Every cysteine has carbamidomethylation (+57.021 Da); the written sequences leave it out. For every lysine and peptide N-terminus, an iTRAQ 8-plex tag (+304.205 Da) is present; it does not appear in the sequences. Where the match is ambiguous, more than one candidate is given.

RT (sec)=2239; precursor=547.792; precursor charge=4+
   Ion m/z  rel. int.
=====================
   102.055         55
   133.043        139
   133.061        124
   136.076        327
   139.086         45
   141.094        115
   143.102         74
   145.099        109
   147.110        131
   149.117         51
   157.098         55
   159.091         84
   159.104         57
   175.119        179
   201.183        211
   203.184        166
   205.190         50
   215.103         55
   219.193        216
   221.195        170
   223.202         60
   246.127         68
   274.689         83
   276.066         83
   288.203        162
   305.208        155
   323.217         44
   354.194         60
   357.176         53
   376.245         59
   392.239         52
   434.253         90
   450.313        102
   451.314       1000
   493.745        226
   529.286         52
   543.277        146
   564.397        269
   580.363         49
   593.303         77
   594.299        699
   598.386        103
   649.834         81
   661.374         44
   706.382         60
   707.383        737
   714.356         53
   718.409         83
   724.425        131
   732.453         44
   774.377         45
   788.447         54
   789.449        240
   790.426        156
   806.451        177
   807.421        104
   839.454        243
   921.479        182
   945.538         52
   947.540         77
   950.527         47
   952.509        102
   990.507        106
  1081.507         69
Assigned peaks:
451.314  y1
598.386  y2
434.253  b1
493.745  b6++
543.277  b7++
649.834  b9++
714.356  b10++
102.055  immonium E
136.076  immonium Y
Ranking:
- ETQAHDVVNEYFK, 99%
Mods: only the fixed ones
Calculated mass: 2187.1422 Da
Backbone bonds with an ion: 7 of 12
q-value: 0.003
Measured neutral mass: 2187.139 Da
Order taken from the database: T2-D6, V8-N9

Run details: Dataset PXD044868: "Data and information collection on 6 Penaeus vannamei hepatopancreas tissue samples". In terms of species, the sample is from Penaeus vannamei. The sample: material: hepatopancreas; treatment: white spot syndrome virus infection; time: 12 h post infection. Digestion protease: trypsin. Instrument = Q Exactive HF.